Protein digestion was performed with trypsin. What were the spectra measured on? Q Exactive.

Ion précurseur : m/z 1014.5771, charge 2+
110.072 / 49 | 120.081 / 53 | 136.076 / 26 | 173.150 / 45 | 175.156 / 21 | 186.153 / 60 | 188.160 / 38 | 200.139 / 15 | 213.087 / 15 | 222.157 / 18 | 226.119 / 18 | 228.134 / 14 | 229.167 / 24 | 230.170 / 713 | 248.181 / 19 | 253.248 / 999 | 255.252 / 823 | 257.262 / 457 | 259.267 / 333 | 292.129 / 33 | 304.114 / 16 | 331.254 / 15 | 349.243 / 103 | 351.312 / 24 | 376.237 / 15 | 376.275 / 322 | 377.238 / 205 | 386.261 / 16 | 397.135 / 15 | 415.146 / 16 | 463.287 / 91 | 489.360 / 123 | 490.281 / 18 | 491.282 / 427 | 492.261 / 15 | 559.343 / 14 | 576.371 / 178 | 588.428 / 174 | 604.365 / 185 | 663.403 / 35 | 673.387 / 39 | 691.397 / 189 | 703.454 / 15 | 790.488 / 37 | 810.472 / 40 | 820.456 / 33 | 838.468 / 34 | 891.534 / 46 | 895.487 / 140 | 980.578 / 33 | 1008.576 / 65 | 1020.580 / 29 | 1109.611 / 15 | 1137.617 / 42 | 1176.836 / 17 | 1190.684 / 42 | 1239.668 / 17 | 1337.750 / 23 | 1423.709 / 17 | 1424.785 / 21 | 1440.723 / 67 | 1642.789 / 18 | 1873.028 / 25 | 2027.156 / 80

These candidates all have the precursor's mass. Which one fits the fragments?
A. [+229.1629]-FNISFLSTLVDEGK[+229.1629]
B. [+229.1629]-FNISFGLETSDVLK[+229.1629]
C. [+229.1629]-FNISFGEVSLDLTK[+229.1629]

[+229.1629]-FNISFGLETSDVLK[+229.1629], choice B.

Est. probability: 99%
Peaks accounted for:
376.275 → y1 +K[+229.1629]
489.360 → y2 +L
588.428 → y3 +V
703.454 → y4 +D
790.488 → y5 +S
891.534 → y6 +T
1020.580 → y7 +E
1190.684 → y9 +GL
1337.750 → y10 +F
1424.785 → y11 +S
377.238 → b1 +[+229.1629]-F
491.282 → b2 +N
604.365 → b3 +I
691.397 → b4 +S
838.468 → b5 +F
895.487 → b6 +G
1008.576 → b7 +L
1137.617 → b8 +E
1440.723 → b11 +TSD
673.387 → b4-H2O
820.456 → b5-H2O
349.243 → a1
463.287 → a2
576.371 → a3
663.403 → a4
810.472 → a5
980.578 → a7
292.129 → internal SFG
304.114 → internal TSD
120.081 → imm F
230.170 → whole tag